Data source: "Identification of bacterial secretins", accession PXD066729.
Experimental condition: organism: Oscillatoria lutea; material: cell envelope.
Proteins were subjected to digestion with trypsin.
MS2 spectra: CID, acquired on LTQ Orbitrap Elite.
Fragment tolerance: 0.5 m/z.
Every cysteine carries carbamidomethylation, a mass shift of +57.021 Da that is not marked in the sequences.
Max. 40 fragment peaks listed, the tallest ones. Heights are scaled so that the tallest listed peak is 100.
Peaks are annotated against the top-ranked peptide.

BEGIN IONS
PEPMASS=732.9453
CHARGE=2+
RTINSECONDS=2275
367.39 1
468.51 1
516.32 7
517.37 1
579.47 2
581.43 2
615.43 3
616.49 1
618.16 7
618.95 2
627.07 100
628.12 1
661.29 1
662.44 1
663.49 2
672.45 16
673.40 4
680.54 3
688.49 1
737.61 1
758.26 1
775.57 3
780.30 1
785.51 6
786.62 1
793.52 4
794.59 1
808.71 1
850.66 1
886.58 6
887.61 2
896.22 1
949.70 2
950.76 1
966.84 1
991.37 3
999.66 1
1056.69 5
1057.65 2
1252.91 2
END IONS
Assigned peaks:
* 516.32 = y4
* 517.37 = y4 13C
* 615.43 = y5
* 616.49 = y5 13C
* 618.16 = y12-H2O(2+)
* 627.07 = y12(2+)
* 672.45 = y6
* 673.40 = y6 13C
* 680.54 = b7
* 775.57 = b8-H2O
* 785.51 = y7
* 786.62 = y7 13C
* 793.52 = b8
* 794.59 = b8 13C
* 886.58 = y8
* 887.61 = y8 13C
* 949.70 = b10
* 950.76 = b10 13C
* 1056.69 = y10
* 1057.65 = y10 13C
Best match: LVPVGLTLGVNVQR
Estimated confidence: 99%
Next best: none found
Elemental formula: C66H117N19O18; Theoretical neutral mass: 1463.8824 Da; Precursor error: -4.3 ppm; Measured neutral mass: 1463.876 Da; Order not fixed by the main ion series: L1-V2, P3-V4, G5-L6, N11-R14